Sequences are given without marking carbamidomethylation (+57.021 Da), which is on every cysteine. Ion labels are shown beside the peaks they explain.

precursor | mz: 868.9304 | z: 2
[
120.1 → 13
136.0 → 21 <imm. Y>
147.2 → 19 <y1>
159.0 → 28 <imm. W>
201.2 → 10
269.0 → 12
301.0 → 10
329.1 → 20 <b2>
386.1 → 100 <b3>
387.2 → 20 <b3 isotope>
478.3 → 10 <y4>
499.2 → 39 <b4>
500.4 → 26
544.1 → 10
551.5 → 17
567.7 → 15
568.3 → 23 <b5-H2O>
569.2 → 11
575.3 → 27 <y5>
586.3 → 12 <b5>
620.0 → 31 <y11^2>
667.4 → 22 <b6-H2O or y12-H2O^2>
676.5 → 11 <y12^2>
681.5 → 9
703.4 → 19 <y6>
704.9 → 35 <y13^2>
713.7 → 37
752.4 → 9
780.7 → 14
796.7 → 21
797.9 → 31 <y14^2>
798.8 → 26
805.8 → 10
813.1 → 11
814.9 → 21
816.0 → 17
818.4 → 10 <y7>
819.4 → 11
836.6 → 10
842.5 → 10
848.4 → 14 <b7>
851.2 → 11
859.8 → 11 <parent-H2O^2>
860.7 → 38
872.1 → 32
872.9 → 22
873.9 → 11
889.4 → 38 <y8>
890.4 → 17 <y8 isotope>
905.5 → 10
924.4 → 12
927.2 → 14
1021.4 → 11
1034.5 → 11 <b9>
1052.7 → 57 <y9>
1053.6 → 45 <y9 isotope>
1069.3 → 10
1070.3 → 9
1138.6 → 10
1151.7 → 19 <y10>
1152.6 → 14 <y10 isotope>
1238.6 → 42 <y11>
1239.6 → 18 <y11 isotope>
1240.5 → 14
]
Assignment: (fo)-NWGLSVYADKPETTK
Confidence: very likely
Modifications: formylation on the N-terminus
Calculated mass: 1735.8417 Da
Precursor error: +2.6 ppm
Matched intensity: 59%
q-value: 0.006
Protein match: Alpha-1-acid glycoprotein 1 (ORM1, P02763)
Residues: 139-153
Organism: Homo sapiens
Order not fixed by the main ion series: E12-T14

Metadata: Biological source: Homo sapiens. Experimental condition: material: neuron-derived exosomes from blood plasma; clinical group: Parkinson disease; extract: L1CAM immunocapture, S-trap tryptic digest. The enzyme used for digestion was trypsin. Fragment spectra were generated by HCD and measured on Orbitrap Fusion. Fragments were measured at unit resolution, so match them within 0.5 m/z.